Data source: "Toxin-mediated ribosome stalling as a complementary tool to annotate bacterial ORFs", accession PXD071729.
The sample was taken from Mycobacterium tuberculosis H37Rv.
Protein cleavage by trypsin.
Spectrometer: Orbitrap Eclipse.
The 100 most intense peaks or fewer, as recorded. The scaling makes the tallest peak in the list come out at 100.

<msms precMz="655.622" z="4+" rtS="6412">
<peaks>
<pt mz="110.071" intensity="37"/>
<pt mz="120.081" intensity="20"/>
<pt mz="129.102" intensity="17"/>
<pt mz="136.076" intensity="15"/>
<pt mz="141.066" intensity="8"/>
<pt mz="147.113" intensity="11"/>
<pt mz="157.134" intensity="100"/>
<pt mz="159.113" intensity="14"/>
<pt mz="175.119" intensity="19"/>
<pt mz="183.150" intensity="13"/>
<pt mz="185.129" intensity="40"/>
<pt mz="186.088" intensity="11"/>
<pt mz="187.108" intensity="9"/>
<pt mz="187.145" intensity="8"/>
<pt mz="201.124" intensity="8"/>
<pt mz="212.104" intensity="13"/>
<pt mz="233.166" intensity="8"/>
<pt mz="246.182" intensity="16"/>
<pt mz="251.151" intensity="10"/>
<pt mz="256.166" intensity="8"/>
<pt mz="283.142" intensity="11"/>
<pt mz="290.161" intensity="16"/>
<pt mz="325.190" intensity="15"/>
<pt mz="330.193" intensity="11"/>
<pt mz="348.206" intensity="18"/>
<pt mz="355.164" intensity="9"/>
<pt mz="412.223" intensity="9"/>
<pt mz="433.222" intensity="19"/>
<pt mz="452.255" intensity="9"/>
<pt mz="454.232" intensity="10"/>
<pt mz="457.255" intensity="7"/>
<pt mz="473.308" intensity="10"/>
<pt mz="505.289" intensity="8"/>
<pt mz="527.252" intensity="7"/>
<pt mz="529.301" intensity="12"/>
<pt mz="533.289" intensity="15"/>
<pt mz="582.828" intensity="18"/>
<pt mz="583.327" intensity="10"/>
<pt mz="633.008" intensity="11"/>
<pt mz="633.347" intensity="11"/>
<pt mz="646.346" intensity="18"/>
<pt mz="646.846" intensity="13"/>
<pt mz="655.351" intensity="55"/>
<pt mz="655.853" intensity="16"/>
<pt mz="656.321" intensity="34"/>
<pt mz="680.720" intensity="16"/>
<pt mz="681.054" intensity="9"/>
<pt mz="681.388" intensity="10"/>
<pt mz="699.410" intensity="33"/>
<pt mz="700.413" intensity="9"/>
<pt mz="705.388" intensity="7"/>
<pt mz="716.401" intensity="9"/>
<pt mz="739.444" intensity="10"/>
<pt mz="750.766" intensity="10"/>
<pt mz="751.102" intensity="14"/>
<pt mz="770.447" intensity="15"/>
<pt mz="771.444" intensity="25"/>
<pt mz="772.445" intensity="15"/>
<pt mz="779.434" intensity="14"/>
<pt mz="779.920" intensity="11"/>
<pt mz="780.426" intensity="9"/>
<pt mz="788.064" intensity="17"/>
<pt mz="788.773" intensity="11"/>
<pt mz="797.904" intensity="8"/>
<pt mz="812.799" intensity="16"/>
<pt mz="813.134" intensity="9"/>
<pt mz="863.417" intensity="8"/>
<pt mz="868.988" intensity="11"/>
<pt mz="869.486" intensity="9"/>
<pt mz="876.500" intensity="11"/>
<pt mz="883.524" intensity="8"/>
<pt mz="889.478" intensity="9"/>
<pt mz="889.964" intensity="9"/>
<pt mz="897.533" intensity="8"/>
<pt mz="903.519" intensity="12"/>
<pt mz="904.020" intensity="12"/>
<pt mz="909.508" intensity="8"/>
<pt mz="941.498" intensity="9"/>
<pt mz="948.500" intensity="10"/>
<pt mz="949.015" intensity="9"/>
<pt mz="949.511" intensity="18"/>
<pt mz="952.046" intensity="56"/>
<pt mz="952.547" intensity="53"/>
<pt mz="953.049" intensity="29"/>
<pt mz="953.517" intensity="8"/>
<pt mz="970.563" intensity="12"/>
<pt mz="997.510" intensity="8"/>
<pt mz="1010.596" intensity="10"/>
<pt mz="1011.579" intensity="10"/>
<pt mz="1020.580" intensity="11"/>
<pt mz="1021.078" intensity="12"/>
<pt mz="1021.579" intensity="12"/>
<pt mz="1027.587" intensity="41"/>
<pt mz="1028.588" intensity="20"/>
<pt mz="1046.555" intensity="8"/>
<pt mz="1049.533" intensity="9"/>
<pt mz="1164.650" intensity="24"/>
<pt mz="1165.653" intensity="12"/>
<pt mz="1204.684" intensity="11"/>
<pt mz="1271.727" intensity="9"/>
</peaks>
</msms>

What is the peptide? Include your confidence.
ALANPIHPSGGITILHGSLAPEGAVVK - firm

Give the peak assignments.
147.11 = y1+; 246.18 = y2+; 473.31 = y5+; 699.41 = y7+; 770.45 = y8+; 883.52 = y9+; 970.56 = y10+; 1027.59 = y11+; 1164.65 = y12+; 582.83 = y12++; 903.52 = y19++; 952.05 = y20++; 1020.58 = y21++; 680.72 = y21+++; 750.77 = y23+++; 788.77 = y24+++; 185.13 = b2+; 256.17 = b3+; 868.99 = b18++; 716.40 = b22+++; 129.10 = y1-H2O+; 505.29 = y11-H2O++; 1011.58 = y21-H2O++; 941.50 = b10-NH3+; 157.13 = a2+; 186.09 = int AN; 201.12 = int SL; 212.10 = int NP; 251.15 = int IH; 283.14 = int ANP; 325.19 = int NPI; 348.21 = int PIH; 355.16 = int APEG; 412.22 = int PSGGI; 454.23 = int PEGAV; 110.07 = imm. H; 583.33 = y12++ 13C; 681.05 = y21+++ 13C; 681.39 = y21+++ 13C2; 700.41 = y7+ 13C; 751.10 = y23+++ 13C; 869.49 = b18++ 13C; 904.02 = y19++ 13C; 952.55 = y20++ 13C; 953.05 = y20++ 13C2; 1021.08 = y21++ 13C; 1021.58 = y21++ 13C2; 1028.59 = y11+ 13C; 1165.65 = y12+ 13C

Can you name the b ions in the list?
b2, b3, b18 and b22.

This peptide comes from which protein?
Dihydroxy-acid dehydratase (ilvD, P9WKJ5), residues 387 to 413.